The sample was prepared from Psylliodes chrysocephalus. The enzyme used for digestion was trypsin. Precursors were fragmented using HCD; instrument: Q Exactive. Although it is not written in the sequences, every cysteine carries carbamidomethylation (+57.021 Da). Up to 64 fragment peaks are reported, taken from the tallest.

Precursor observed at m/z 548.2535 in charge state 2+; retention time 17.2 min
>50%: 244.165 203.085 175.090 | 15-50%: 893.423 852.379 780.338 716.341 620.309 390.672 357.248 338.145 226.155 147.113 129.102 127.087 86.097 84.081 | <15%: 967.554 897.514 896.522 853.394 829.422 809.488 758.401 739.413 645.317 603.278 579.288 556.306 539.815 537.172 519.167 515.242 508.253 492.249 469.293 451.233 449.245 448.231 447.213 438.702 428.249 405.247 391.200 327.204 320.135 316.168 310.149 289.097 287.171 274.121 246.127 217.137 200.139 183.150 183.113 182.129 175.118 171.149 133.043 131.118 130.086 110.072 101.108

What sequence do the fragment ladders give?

At charge 2+, a precursor m/z of 548.2535 gives a neutral mass of 1094.492 Da.

The y ladder begins at 19.018 (water plus a proton) and is read from the C-terminus:
y1 147.113: +128.095 = K
y2 244.165: +97.052 = P
y3 391.200: +147.035 = M(+15.99)
y4 492.249: +101.049 = T
y5 620.309: +128.060 = Q
y6 780.338: +160.029 = C(+57.02)
y7 893.423: +113.085 = L/I
Difference between MH+ and the last y ion: 202.08 = a gap that may be A + M, or D + S, or T + T (this step gives no order)

Take a proton (1.007) as the start and read the b series from the N-terminus:
b2 203.085: +202.078 = a gap that may be A + M, or D + S, or T + T (this step gives no order)
b3 316.168: +113.083 = L/I

The steps fix [gap 202.078]LCQTM(ox)PK, where a mass stands for residues that they leave open. Mass does not tell L from I, so L stands for either.

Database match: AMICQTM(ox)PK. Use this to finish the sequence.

AM weighs 202.078, for the gap of 202.078.
Calculated mass 1094.492 Da; observed 1094.492 Da.

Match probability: 0.99
Ions assigned: 84.081 -> imm K-NH3 | 86.097 -> imm L/I | 101.108 -> imm K | 129.102 -> y1-H2O | 130.086 -> y1-NH3 | 133.043 -> imm C(cam) | 147.113 -> y1 | 175.090 -> a2 | 203.085 -> b2 | 226.155 -> y2-H2O | 244.165 -> y2 | 246.127 -> internal-IC-CO | 274.121 -> internal-IC | 289.097 -> internal-CQ | 316.168 -> b3 | 327.204 -> y3-CH4SO | 390.672 -> y6(2+) | 391.200 -> y3 | 428.249 -> y4-CH4SO | 438.702 -> y7-NH3(2+) | 447.213 -> y7(2+) | 492.249 -> y4 | 556.306 -> y5-CH4SO | 603.278 -> y5-NH3 | 620.309 -> y5 | 716.341 -> y6-CH4SO | 780.338 -> y6 | 829.422 -> y7-CH4SO | 893.423 -> y7
Apparently also in the isolation window: KASPNLQPLK/2 at m/z 548.33, with 200.139 -> b2 | 287.171 -> b3 | 357.248 -> y3 | 739.413 -> b7 | 809.488 -> y7 | 896.522 -> y8 | 967.554 -> y9